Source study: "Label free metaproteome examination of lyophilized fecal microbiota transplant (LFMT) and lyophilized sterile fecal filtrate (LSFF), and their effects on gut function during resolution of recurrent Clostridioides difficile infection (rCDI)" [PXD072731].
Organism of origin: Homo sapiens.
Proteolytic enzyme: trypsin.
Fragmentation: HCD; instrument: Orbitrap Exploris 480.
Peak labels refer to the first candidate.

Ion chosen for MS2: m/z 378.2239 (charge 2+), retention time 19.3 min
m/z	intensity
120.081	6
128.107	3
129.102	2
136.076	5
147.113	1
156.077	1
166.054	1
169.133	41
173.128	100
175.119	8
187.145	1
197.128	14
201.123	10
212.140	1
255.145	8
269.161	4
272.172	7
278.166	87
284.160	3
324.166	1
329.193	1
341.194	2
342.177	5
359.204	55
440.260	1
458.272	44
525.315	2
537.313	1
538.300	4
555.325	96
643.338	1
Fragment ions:
m/z 175.12: y(1)
m/z 272.17: y(2)
m/z 359.20: y(3)
m/z 458.27: y(4)
m/z 555.33: y(5)
m/z 278.17: y(5)^2
m/z 201.12: b(2)
m/z 255.15: y(2)-NH3
m/z 341.19: y(3)-H2O
m/z 342.18: y(3)-NH3
m/z 440.26: y(4)-H2O
m/z 537.31: y(5)-H2O
m/z 538.30: y(5)-NH3
m/z 269.16: y(5)-H2O^2
m/z 173.13: a(2)
m/z 169.13: int(PV-CO)
m/z 197.13: int(PV)
m/z 284.16: int(PVS)
Best match: SLPVSPR
Confidence in the match: 99%
PTMs: none | Molecular formula: C33H58N10O10 | Monoisotopic mass: 754.4337 Da | Precursor mass error: -0.6 ppm | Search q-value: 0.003 | Measured neutral mass: 754.433 Da | Cleavage: one end was not made by the enzyme | Order not fixed by the main ion series: S1-L2